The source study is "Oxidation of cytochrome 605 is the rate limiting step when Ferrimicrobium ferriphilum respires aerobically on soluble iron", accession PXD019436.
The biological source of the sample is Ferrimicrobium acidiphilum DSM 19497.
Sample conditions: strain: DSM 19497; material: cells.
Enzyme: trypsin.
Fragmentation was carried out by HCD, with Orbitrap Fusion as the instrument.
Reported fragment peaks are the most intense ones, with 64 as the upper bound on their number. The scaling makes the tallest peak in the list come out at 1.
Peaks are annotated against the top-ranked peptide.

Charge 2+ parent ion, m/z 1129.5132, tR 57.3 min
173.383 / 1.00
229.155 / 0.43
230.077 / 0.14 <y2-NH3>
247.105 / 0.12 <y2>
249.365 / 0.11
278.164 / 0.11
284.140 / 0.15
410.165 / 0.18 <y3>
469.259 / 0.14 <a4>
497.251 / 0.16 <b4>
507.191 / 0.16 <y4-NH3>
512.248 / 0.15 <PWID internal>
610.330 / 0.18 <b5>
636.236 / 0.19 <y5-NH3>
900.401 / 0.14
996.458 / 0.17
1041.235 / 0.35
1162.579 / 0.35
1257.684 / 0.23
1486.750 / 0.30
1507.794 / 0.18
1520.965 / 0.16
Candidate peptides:
1) VNPWIDLGFDYWVENYNN 60%
2) something unlisted 40%